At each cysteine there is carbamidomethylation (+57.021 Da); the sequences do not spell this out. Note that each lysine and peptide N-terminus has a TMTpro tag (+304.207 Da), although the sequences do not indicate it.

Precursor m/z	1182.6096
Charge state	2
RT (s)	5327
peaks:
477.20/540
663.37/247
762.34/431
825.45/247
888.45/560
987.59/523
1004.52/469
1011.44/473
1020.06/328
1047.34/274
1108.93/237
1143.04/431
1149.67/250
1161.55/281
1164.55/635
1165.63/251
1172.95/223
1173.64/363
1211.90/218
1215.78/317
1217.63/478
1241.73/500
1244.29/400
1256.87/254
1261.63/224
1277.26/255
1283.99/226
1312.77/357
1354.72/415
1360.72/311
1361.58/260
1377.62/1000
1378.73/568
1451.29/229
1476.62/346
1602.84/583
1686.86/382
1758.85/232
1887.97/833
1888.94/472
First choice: GDSGGPLVCGGVLEGVVTSGSR (prob. 0.90)
Modified residues: only the fixed ones | Mass error: -1.2 ppm | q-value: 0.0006 | Source protein: Complement factor D (CFD, F6YBP7) | Location: 213-234 | Species: Macaca mulatta | Measured neutral mass: 2363.205 Da
Assigned peaks: {"477.20": "b2", "762.34": "y8", "888.45": "b7", "987.59": "b8", "1004.52": "y10", "1173.64": "parent-H2O 2+", "1217.63": "y13", "1261.63": "b11", "1360.72": "b12", "1361.58": "b12 M+1", "1377.62": "y14", "1378.73": "y14 M+1", "1476.62": "y15", "1602.84": "b14", "1686.86": "y17", "1758.85": "b16", "1887.97": "y20", "1888.94": "y20 M+1"}

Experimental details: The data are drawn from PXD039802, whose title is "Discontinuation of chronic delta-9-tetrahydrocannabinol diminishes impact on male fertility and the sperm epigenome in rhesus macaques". The sample derives from Macaca mulatta. Sample details: run type: fraction series; material: seminal fluid; mixed conditions: pre-THC, moderate THC, heavy THC and post-discontinuation samples plus pooled reference. Peptides were produced with trypsin as the protease. Data acquired on Orbitrap Fusion. Fragment tolerance: 0.5 m/z.